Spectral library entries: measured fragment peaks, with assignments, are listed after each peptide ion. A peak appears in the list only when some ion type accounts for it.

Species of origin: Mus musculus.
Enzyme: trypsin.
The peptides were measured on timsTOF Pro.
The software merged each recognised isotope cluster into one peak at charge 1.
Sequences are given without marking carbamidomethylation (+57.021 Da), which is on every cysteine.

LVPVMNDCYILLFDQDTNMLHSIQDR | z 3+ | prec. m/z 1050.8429
2938.353 ... 100 (y24) | 2742.237 ... 14 (y22) | 1945.939 ... 10 (y16) | 618.318 ... 8 (y5) | 755.379 ... 8 (y6) | 2611.190 ... 7 (y21) | 2059.025 ... 6 (y17) | 3037.416 ... 5 (y25) | 1832.853 ... 5 (y15) | 1719.777 ... 4 (y14) |
1113.551 ... 4 (y9) | 1572.698 ... 4 (y13) | 1214.584 ... 4 (y10) | 868.461 ... 3 (y7) | 2497.149 ... 3 (y20) | 557.241 ... 3 (int(PVMND)) | 2841.285 ... 2 (y23) | 418.204 ... 1 (y3) | 999.494 ... 1 (y8) | 665.306 ... 1 (y11^2+) |
1191.579 ... 1 (y19^2+) | 531.283 ... 1 (y4) | 982.465 ... 1 (y8-NH3) | 729.349 ... 1 (y12^2+)
Estimated confidence: 0.99